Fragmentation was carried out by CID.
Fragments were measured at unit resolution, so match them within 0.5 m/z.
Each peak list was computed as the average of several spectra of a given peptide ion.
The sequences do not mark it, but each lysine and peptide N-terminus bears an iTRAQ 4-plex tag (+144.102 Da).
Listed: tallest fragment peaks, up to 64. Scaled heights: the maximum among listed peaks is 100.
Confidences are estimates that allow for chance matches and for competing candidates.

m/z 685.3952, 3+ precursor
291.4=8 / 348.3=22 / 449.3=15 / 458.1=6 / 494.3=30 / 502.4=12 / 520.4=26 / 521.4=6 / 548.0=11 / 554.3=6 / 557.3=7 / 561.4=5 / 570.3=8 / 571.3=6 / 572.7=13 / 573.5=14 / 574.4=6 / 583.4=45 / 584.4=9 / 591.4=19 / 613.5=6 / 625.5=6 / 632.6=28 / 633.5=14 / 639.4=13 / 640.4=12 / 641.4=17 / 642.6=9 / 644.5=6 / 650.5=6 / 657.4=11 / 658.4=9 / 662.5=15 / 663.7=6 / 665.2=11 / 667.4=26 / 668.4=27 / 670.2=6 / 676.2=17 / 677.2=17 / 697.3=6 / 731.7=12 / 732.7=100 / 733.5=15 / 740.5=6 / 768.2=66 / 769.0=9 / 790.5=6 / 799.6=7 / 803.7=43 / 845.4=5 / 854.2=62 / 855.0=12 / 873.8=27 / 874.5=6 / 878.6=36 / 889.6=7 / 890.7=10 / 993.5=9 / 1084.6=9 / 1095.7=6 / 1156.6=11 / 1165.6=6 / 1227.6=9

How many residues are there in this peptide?
Residue count: 18.

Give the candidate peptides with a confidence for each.
LAMVAFLGFAVQAAATGK - 99%

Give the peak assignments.
291.4 y1; 348.3 y2; 449.3 y3; 502.4 y4-H2O; 520.4 y4; 521.4 y4 isotope; 548.0 b9++; 554.3 y10++; 573.5 y5-H2O; 591.4 y5; 639.4 y12++; 644.5 y6-H2O; 662.5 y6; 663.7 y6 isotope; 732.7 b13++; 768.2 b14++; 790.5 y7; 803.7 b15++; 854.2 b16++; 889.6 y8; 890.7 b7 or y17-NH3++; 1165.6 b10

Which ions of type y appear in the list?
y1, y2, y3, y4, y5, y6, y7, y8, y10 and y12.